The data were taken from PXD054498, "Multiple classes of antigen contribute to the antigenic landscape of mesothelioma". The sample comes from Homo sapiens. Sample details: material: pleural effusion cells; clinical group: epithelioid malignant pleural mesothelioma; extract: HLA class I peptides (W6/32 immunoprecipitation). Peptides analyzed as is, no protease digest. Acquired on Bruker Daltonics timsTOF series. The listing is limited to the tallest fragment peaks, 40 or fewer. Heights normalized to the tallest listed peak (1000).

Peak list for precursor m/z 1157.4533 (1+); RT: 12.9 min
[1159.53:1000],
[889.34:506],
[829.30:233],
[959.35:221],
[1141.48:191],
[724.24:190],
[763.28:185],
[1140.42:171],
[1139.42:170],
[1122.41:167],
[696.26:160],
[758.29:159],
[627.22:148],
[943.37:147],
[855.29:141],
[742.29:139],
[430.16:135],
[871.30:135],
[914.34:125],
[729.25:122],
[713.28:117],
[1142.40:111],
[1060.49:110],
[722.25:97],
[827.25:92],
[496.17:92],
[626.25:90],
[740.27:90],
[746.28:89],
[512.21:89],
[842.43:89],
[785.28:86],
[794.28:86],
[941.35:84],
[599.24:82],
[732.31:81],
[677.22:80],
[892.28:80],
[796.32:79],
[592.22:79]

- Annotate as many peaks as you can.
  internal NSNN 430.16, b5-H2O 512.21, b6-H2O 626.25, b6-NH3 627.22, b7-H2O 740.27, y6 742.29, b7 758.29, y7 829.30, b8-H2O 871.30, b8 889.34, y8 943.37, b9-NH3 959.35, precursor-H2O 1139.42, precursor-NH3 1140.42

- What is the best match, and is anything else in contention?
  1. DVNSNNNMSY | 99%

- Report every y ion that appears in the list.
  y6, y7 and y8.